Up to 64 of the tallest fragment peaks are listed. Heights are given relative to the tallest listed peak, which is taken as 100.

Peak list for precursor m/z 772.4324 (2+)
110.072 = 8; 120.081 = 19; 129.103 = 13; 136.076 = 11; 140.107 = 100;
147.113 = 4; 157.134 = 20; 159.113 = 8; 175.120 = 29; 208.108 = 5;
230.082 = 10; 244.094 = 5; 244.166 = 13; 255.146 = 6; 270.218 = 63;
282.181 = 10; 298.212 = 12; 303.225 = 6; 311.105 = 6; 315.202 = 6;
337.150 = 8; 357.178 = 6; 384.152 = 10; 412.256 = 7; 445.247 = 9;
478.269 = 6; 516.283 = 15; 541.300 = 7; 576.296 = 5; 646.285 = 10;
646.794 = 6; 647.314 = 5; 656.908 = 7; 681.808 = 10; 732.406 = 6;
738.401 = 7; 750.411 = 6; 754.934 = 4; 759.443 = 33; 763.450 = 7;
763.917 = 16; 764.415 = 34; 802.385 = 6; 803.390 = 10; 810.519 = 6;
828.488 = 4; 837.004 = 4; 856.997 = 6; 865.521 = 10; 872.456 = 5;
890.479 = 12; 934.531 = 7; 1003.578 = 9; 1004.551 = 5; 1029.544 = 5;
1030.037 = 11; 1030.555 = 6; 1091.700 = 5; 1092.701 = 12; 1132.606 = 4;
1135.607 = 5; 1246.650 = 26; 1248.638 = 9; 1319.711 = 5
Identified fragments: y1 147.11, y2 244.17, y3 315.20, y4 478.27, y6 759.44, y7 890.48, y9 1132.61, y10 1246.65, b2 298.21, b3 412.26, b4 541.30, y1-18 129.10, a1 157.13, a2 270.22, prec-17^2+ 763.92, int. INE 357.18, int. PK(prop)Y 445.25, int. PK(prop)YA 516.28, immonium Y 136.08
Peptide: K(prop)INELMPK(prop)YAPK (90%)
PTMs: propionylation on K1 and propionylation on K8
Elemental formula: C72H118N16O19S
Mass error: +1.5 ppm
Intensity explained: 37%
Backbone bonds with an ion: 9 of 11
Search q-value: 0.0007
From protein: Mesencephalic astrocyte-derived neurotrophic factor (MANF, P55145)
Protein positions: 163-174
Protein's organism: Homo sapiens
Order not shown by the fragments: K1-I2, P7-K8

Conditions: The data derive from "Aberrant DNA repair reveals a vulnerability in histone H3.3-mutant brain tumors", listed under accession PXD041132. Species sampled: Homo sapiens. The sample: strain: U2OS; material: cells (histone gel bands from total extract). Proteins were subjected to digestion with trypsin. The fragmentation method was HCD, and the measurements were made on Q Exactive HF.